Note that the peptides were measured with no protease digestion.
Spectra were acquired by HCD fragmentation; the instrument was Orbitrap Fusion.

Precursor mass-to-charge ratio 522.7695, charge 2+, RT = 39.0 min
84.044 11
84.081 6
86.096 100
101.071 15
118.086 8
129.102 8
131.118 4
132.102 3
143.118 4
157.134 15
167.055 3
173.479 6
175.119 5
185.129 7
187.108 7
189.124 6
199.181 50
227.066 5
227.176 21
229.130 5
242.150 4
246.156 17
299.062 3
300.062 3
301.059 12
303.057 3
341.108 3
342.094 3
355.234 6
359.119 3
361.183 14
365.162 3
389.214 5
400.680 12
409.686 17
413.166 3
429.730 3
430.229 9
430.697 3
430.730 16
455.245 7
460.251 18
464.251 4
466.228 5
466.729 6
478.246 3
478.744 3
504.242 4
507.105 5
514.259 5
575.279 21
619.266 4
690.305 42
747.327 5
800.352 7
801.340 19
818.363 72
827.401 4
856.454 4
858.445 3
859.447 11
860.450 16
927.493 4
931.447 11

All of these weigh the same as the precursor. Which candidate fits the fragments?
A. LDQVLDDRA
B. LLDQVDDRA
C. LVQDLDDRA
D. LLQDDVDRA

The answer is D, LLQDDVDRA.

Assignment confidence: secure
Peaks accounted for: 84.04 is imm(Q-NH3) | 86.10 is imm(L/I) | 101.07 is imm(Q) | 199.18 is a2 | 227.18 is b2 | 229.13 is y2-NH3 | 242.15 is internal LQ | 246.16 is y2 | 355.23 is b3 | 359.12 is internal QDD | 361.18 is y3 | 400.68 is y7-H2O²⁺ | 409.69 is y7²⁺ | 460.25 is y4 | 466.23 is y8²⁺ | 466.73 is y8²⁺ iso1 | 478.25 is b8²⁺ | 478.74 is b8²⁺ iso1 | 514.26 is precursor-NH3²⁺ | 575.28 is y5 | 690.31 is y6 | 800.35 is y7-H2O | 801.34 is y7-NH3 | 818.36 is y7 | 931.45 is y8